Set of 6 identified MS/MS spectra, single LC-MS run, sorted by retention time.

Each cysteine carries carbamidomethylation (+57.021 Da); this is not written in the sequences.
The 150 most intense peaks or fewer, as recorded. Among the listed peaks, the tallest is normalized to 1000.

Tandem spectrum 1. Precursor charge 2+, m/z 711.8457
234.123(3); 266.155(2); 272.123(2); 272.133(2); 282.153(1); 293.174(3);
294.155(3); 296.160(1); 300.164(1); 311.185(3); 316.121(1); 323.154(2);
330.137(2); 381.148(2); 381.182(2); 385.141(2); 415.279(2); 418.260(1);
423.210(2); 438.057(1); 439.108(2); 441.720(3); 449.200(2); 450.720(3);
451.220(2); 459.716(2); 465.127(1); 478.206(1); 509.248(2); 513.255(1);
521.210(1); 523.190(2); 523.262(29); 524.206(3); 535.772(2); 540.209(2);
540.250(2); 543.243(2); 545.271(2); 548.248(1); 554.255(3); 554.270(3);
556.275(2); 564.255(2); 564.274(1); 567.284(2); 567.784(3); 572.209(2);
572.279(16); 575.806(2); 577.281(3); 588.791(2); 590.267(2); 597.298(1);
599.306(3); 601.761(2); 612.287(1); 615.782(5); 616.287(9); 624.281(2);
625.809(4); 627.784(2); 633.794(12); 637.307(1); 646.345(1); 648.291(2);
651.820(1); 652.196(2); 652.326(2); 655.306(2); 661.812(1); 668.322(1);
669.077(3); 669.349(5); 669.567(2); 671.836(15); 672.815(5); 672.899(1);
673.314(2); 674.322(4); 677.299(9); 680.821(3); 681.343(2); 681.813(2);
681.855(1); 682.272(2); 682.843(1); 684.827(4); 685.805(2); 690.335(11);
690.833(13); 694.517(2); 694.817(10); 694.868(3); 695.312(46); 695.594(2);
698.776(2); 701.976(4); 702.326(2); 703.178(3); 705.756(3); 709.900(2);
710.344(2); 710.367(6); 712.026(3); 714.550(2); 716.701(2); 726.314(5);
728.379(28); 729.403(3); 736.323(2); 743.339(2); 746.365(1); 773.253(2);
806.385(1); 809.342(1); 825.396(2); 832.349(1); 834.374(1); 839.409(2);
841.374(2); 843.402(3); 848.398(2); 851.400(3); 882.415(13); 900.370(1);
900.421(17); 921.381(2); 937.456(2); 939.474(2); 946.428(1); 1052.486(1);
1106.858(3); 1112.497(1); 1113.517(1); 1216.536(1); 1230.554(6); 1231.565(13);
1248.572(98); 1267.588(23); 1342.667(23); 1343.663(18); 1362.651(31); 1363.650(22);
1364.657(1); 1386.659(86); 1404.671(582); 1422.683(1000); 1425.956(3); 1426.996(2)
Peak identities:
- parent+, 1422.683
- b12+, 1248.572
- b7+, 695.312
- b5+, 523.262
- y6+, 728.379
- y8+, 900.421
- y5+, 572.279
- y8-H2O+, 882.415
- b7-H2O+, 677.299
- b12-H2O+, 1230.554
- b12-H2O++, 615.782
- y11-H2O++, 625.809
- y12-H2O++, 674.322
- y5-H2O+, 554.270
- y8++, 450.720
- b3-NH3+, 294.155
- b3+, 311.185
- b3-H2O+, 293.174
- y7+, 843.402
- y8++ iso1, 451.220
- y2-H2O+, 272.133
- y3-NH3+, 330.137
- y7-H2O+, 825.396
- y10-NH3++, 548.248
Interpretation: GPRPDGDRPQGDR (90%)

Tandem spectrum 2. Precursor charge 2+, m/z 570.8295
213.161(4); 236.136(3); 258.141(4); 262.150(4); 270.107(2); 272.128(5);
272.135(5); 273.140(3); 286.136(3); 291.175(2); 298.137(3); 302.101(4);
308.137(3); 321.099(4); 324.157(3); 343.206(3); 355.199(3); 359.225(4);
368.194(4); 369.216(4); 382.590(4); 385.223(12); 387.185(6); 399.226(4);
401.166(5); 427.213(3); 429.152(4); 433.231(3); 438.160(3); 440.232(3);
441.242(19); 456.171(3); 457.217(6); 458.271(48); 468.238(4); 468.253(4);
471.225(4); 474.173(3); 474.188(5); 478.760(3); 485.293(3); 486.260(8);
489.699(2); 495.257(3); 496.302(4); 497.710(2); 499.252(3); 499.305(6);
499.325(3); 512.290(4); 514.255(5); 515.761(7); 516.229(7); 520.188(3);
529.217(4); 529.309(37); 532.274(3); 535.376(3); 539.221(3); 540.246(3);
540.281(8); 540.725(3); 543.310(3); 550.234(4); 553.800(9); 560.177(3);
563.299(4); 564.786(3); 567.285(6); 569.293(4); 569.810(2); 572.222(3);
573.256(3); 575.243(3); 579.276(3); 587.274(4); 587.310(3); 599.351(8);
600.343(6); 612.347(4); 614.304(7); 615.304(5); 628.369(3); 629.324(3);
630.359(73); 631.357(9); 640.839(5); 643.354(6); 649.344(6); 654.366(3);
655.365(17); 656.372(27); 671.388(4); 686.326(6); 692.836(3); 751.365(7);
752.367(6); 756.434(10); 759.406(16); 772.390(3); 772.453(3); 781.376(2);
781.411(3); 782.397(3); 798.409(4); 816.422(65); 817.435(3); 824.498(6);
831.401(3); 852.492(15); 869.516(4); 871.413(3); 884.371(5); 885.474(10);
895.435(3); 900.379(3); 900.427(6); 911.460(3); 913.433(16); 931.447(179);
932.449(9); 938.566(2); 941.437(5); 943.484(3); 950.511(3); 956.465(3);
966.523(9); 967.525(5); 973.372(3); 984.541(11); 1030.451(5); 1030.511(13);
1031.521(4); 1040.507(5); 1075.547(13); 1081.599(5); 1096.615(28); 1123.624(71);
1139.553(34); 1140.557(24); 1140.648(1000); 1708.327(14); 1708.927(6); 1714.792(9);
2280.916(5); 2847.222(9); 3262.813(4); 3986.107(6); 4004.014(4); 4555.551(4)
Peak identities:
- parent+, 1140.648
- b6+, 656.372
- b8+, 852.492
- b3+, 385.223
- y9+, 984.541
- y7+, 756.434
- y8+, 885.474
- b9+, 966.523
- b5+, 599.351
- a8+, 824.498
- y6+, 643.354
- b9+ iso1, 967.525
- y2-NH3+, 272.135
- y4-NH3+, 468.253
- b3-NH3+, 368.194
- b5-H2O++, 291.175
Interpretation: RVEITGPVNR (90%)

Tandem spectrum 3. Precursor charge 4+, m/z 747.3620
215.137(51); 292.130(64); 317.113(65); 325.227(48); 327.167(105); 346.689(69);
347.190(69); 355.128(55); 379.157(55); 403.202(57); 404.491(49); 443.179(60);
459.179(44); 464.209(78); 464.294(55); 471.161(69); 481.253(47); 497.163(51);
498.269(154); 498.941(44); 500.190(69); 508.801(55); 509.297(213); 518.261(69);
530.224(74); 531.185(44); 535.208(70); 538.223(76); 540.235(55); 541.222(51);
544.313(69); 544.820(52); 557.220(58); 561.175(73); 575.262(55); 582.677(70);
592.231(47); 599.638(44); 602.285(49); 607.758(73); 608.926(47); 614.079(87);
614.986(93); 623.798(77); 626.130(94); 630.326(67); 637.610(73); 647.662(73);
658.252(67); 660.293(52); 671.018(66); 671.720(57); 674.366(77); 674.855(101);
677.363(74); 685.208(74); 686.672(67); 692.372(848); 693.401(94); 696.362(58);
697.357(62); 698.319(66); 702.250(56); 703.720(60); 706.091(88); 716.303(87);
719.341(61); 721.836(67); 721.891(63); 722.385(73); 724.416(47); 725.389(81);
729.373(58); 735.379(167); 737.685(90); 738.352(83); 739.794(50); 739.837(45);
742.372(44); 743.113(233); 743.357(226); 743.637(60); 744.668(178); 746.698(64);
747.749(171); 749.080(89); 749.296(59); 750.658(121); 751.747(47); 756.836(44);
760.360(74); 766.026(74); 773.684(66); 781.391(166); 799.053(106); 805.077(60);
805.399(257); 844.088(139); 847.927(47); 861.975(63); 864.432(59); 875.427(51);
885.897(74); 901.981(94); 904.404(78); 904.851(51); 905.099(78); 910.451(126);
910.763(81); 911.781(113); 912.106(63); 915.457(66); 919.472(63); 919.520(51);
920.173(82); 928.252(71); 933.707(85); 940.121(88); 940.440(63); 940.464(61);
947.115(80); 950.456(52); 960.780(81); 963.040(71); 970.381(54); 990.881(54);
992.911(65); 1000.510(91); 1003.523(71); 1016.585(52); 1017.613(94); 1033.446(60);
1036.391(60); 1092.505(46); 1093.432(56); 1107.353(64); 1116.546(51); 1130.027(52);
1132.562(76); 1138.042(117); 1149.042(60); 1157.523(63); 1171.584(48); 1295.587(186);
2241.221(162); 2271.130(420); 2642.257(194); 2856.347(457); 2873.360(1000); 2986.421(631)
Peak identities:
- y27+, 2873.360
- y6+, 692.372
- y27-NH3+, 2856.347
- y20+, 2271.130
- parent-NH3++++, 743.113
- parent-NH3++++ iso1, 743.357
- y24+, 2642.257
- y21+++, 781.391
- y4+, 498.269
- y25+++, 910.451
- b4-H2O+, 327.167
- y16+++, 614.986
- y6-H2O+, 674.366
- ERED internal, 530.224
- b17++, 885.897
- y6++, 346.689
- PPPPE internal, 518.261
- y10++, 544.313
- b8-H2O+, 698.319
- y13++, 721.891
- y22+++, 805.077
- b6-NH3+, 557.220
- y9++, 508.801
- y10++ iso1, 544.820
- y9+, 1016.585
- y8+, 919.520
- PKV internal, 325.227
- y21++, 1171.584
Interpretation: IGSSNDAAADLEREDPEEAPKVPPPPER (90%)

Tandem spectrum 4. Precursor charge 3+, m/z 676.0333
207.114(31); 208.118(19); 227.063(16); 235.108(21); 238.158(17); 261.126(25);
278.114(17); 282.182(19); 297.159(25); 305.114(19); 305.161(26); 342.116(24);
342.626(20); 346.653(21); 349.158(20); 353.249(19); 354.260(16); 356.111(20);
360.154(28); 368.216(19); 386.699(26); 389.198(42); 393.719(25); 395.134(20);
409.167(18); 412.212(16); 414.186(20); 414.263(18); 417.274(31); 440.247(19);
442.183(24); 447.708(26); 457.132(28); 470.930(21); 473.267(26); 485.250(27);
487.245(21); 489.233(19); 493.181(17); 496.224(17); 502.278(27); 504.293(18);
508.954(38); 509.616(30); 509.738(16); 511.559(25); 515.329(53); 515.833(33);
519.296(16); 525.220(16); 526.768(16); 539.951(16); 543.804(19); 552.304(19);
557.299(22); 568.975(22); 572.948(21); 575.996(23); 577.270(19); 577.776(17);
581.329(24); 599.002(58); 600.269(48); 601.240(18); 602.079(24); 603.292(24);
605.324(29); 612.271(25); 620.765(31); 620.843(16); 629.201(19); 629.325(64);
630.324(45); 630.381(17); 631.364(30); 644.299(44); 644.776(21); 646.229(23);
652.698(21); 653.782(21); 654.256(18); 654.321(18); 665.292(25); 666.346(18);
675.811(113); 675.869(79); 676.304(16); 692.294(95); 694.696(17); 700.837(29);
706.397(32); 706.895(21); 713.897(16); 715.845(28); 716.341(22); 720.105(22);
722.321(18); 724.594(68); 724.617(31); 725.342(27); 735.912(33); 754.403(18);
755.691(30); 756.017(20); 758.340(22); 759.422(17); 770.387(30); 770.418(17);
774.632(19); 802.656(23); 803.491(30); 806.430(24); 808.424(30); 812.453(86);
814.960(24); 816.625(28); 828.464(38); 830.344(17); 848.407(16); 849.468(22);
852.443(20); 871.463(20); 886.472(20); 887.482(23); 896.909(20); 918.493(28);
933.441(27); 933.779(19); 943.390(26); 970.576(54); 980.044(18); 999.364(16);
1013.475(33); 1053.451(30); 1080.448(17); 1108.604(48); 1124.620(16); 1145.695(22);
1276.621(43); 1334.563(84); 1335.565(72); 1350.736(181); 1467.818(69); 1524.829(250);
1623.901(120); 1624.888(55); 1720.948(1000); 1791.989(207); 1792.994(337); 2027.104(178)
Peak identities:
- y15+, 1720.948
- y16+ iso1, 1792.994
- y13+, 1524.829
- y16+, 1791.989
- y14+, 1623.901
- y14++, 812.453
- y12+, 1467.818
- y8++, 515.329
- y8++ iso1, 515.833
- a2+, 207.114
- y6+, 803.491
- b2+, 235.108
- PVGGHE internal, 577.270
- y13-NH3++, 754.403
Interpretation: AYAPVGGHEDLLPYLVRR (90%)

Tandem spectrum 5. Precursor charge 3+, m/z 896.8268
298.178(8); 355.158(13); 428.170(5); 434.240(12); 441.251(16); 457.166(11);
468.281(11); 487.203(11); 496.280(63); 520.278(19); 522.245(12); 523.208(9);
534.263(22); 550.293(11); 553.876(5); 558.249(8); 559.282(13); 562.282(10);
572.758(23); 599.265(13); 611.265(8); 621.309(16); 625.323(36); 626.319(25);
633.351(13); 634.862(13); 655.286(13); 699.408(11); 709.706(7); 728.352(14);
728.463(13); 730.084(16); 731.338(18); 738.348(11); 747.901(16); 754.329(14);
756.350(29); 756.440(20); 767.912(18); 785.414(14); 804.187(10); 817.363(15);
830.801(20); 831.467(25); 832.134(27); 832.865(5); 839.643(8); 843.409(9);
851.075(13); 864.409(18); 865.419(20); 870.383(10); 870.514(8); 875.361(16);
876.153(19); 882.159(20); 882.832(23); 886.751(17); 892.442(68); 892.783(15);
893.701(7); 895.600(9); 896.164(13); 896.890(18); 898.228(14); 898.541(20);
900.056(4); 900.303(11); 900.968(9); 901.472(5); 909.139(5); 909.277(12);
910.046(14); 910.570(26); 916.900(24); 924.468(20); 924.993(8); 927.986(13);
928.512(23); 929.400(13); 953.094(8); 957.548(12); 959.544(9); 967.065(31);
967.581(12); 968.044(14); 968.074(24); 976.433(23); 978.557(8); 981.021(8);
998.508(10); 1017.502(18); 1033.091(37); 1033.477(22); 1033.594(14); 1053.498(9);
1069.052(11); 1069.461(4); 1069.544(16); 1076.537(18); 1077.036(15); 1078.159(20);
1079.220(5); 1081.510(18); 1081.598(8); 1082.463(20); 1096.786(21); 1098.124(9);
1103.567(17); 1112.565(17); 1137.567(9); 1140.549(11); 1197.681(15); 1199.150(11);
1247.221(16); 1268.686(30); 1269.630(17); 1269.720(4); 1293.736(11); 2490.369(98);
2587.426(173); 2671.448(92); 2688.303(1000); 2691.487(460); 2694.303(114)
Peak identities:
- y24+, 2587.426
- y23+, 2490.369
- b5+, 496.280
- b6+, 625.323
- y18++, 967.065
- y12+, 1268.686
- b7+, 756.350
- y23+++, 830.801
- b17++, 924.468
- y17++, 910.046
- y12++, 634.862
- b7-H2O+, 738.348
- b23-H2O++, 1199.150
- a5+, 468.281
- b18++, 981.021
Interpretation: TPPTVEMNPVLLKPQSDIGAQVVVR (90%)

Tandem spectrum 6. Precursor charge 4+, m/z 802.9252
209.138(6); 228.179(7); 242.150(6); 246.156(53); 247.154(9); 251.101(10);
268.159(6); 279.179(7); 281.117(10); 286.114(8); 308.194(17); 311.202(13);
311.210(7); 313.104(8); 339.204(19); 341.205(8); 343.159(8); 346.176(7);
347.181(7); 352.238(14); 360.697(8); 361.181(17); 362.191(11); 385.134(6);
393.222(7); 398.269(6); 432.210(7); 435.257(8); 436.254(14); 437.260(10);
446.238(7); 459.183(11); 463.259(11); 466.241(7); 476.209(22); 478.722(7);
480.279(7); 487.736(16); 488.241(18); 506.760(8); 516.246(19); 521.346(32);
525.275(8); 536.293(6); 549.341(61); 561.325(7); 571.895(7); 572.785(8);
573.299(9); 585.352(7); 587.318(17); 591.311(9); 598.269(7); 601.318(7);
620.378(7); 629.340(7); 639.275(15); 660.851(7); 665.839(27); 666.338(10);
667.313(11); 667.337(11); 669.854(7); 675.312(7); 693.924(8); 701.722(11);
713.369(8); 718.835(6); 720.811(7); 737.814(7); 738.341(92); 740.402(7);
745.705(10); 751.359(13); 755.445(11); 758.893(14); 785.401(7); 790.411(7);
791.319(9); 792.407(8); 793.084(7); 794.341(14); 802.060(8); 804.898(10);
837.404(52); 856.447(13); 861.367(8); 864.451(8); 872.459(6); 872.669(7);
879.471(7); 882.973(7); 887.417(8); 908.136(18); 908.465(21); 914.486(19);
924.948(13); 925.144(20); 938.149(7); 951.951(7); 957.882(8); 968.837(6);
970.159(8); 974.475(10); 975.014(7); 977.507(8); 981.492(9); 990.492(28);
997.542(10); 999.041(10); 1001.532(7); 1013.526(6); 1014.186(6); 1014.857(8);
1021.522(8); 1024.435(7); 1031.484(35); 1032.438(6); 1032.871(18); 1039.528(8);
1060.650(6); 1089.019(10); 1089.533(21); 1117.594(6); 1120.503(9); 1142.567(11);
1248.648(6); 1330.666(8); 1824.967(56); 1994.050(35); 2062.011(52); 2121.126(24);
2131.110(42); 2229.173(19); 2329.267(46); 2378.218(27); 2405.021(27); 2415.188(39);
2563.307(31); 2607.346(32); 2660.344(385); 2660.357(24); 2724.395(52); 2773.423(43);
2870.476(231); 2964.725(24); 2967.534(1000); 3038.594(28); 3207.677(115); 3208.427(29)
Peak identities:
- y29+, 2967.534
- y26+, 2660.344
- y28+, 2870.476
- y6+, 738.341
- b6+, 549.341
- y2+, 246.156
- y7+, 837.404
- y27+, 2773.423
- y9+, 1031.484
- a6+, 521.346
- y25+, 2563.307
- y30+, 3038.594
- y4+, 476.209
- y27+++, 925.144
- y9++, 516.246
- b4+, 339.204
- y8++ iso1, 488.241
- PPL internal, 308.194
- y3+, 361.181
- y8++, 487.736
- y5+, 639.275
- b5+, 436.254
- y4-NH3+, 459.183
- y8+, 974.475
- PPLPAD internal, 591.311
- y10++, 572.785
- y26++, 1330.666
- y11++, 629.340
- GHVV internal, 393.222
- y23+++, 793.084
- y30+++, 1013.526
- b3+, 242.150
Interpretation: LGAPPLPADAGEPVRGPIDGAILGHVVYDDAR (90%)

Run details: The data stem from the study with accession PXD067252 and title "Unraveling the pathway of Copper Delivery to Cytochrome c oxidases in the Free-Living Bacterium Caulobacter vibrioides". Organism of origin: Caulobacter vibrioides NA1000. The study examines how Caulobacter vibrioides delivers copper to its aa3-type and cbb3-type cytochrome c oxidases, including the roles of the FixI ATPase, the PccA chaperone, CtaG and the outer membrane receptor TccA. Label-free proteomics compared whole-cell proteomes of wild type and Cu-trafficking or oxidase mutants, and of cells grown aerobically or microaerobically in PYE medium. Sample details: strain: NA1000; material: whole cells. The sample was digested using trypsin. Acquisition was done on timsTOF Pro.